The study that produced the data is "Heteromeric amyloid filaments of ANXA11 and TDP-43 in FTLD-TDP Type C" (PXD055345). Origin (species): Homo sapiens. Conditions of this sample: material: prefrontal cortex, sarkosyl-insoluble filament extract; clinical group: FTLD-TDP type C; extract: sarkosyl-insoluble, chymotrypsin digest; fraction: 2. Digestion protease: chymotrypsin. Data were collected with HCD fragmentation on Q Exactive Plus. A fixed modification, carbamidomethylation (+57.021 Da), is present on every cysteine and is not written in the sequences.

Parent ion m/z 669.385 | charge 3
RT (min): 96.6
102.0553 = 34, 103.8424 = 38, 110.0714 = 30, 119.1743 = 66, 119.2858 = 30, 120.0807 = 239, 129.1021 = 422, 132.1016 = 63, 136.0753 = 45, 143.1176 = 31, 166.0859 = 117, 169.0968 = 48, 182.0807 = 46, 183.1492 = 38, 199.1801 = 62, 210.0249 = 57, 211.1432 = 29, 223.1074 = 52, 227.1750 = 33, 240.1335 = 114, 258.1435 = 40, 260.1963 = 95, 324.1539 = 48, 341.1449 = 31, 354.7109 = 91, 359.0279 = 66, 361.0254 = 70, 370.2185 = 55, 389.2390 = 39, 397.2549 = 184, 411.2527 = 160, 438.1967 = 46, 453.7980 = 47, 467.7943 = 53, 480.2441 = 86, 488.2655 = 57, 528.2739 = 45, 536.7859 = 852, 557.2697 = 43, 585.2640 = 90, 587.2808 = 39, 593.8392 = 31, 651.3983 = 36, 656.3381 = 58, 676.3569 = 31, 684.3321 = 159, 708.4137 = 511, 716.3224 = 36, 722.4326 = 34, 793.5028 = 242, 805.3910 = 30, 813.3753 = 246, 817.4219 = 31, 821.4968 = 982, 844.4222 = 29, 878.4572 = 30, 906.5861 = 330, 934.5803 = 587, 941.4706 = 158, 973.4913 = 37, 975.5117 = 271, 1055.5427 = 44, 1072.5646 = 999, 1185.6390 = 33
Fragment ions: 132.1016 (y1 +L); 260.1963 (y2 +K); 389.2390 (y3 +E); 878.4572 (y7); 975.5117 (y8 +P); 1072.5646 (y9 +P); 536.7859 (y9++); 1185.6390 (y10 +L); 370.2185 (b3 +VNR); 651.3983 (b6 +PAL); 708.4137 (b7 +G); 354.7109 (b7++); 821.4968 (b8 +I); 411.2527 (b8++); 934.5803 (b9 +L); 467.7943 (b9++); 1055.5427 (y9-NH3); 528.2739 (y9-NH3++); 793.5028 (a8); 906.5861 (a9); 169.0968 (int PA); 183.1492 (int LP-CO); 199.1801 (int IL-CO); 211.1432 (int LP); 227.1750 (int IL); 240.1335 (int EK-H2O); 258.1435 (int EK); 324.1539 (int PPE); 341.1449 (int PEN); 438.1967 (int PPEN); 585.2640 (int PPENF); 587.2808 (int PENFV); 684.3321 (int PPENFV); 716.3224 (int PENFVE); 102.0553 (immonium E); 120.0807 (immonium F)
ID: VNRPALGILPPENFVEKL
How sure: 99%
Alternatives: none
Molecular formula: C93H152N24O25
Share of listed intensity explained: 75%
Bonds covered: 10 of 17
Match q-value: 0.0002
Order taken from the database: V1-R3, P4-L6, E12-V15